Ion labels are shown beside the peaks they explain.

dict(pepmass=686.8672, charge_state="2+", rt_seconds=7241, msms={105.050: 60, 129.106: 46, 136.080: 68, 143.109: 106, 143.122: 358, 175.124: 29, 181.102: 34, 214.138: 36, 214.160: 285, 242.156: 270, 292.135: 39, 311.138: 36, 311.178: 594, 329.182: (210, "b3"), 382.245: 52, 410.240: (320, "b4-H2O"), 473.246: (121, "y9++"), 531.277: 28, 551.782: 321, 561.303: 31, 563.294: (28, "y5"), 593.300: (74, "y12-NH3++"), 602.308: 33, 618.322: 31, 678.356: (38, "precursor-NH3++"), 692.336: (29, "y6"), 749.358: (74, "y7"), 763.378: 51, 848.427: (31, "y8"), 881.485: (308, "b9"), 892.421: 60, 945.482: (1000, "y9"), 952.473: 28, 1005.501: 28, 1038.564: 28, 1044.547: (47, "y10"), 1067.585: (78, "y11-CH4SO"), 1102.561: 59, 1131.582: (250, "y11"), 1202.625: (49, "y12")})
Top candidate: (+57.02)-IASVPVGEAM(+15.99)LGR
Confidence: 0.85
Also possible: something else (0.15)
Monoisotopic mass: 1371.7180 Da | Precursor mass error: +1.3 ppm | Cleavages seen: 9 of 12 | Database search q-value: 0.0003 | Observed mass: 1371.720 Da | Order not shown by the fragments: M10-R13

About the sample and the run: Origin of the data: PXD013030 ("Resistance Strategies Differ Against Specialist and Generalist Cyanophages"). Experimental condition: organism: Synechococcus; treatment: cyanophage infection. Cleavage enzyme: trypsin. For these measurements the instrument was Q Exactive and fragmentation was done by HCD.